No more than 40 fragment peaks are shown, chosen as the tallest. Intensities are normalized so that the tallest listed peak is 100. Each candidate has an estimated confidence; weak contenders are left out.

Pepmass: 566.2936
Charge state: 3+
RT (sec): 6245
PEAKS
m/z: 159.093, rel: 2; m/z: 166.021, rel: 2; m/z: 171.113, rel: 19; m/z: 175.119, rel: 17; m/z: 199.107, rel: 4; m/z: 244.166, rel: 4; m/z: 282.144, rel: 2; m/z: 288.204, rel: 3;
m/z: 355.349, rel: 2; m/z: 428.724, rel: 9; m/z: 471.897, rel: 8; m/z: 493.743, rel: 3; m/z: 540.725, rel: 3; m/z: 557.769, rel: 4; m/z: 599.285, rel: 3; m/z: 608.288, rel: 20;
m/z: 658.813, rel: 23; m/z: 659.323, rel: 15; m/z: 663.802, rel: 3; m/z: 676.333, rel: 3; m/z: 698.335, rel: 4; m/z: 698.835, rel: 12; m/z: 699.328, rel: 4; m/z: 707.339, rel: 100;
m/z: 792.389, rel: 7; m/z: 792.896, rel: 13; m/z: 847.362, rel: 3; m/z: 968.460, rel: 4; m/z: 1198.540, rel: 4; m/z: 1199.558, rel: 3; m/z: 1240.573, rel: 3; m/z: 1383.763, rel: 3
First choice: LGIPTTEEYRQAYR - 99%
Chemical formula: C75H117N21O24
Monoisotopic mass: 1695.8580 Da
Error: +0.6 ppm
Matched intensity: 81%
Cleavages seen: 8 of 13
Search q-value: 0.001
Measured neutral mass: 1695.859 Da
Order not shown by the fragments: Y9-Y13
Annotation: {"y11²⁺": 707.339, "y10²⁺": 658.813, "y9²⁺": 608.288, "b2": 171.113, "y1": 175.119, "y13²⁺+i": 792.896, "y11-NH3²⁺": 698.835, "y6²⁺": 428.724, "y11³⁺": 471.897, "y13²⁺": 792.389, "y11-H2O²⁺": 698.335, "internal PT": 199.107, "y8²⁺": 557.769, "y7-NH3": 968.460, "y9-NH3": 1198.540, "y9-H2O²⁺": 599.285}

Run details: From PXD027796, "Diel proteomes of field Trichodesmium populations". Sample details: organism: Trichodesmium; material: colonies of mixed morphology; setting: open ocean surface, subtropical Atlantic; extract: SDS protein extract, tryptic digest. The enzyme used for digestion was trypsin. Analysis was carried out on Q Exactive HF.